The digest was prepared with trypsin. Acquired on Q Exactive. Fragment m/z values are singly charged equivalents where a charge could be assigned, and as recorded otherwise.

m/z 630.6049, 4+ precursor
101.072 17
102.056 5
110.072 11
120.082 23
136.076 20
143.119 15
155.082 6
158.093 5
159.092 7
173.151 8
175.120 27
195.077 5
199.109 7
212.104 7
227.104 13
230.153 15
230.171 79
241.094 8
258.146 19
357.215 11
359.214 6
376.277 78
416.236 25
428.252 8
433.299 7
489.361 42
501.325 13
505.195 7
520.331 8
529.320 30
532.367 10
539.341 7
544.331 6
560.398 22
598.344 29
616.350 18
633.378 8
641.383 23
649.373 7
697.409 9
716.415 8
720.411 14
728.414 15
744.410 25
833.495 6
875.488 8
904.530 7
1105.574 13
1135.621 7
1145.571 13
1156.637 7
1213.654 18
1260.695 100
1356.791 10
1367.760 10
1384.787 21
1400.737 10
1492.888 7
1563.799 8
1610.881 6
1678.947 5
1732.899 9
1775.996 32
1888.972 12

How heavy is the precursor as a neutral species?
2518.390 Da. Working: subtract the proton mass 1.00728 from the m/z, then multiply by 4.

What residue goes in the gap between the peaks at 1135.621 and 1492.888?
A difference of 357.267 is observed; it matches lysine (K) with a TMT 6/10/11-plex tag, residue mass 357.258.

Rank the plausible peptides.
(tmt)-EGLSQPGEK(tmt)PEYDAALK(tmt)
Posterior probability: 99%

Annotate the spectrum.
230.17 -> intact tag; 376.28 -> y1+; 489.36 -> y2+; 1776.00 -> y12+; 529.32 -> b3+; 598.34 -> b4-H2O+; 744.41 -> b5+; 416.24 -> b2+; 641.38 -> internal-PGEK(tmt); 560.40 -> y3+; 1384.79 -> b9+; 136.08 -> Imm-Y; 258.15 -> internal-GLS; 616.35 -> b4+; 101.07 -> Imm-Q; 501.33 -> a3+; 1888.97 -> b13+; 1356.79 -> a9+; 1367.76 -> b9-NH3+; 716.42 -> a5+; 505.20 -> internal-PEYD; 1135.62 -> y8+; 1492.89 -> y9+; 359.21 -> b1+; 1610.88 -> b11+; 544.33 -> internal-GEK(tmt); 1678.95 -> y11+; 102.06 -> Imm-E

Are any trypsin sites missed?
None present.

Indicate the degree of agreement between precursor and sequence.
Taking 630.6045 as the calculated m/z, the error equals +0.7 ppm.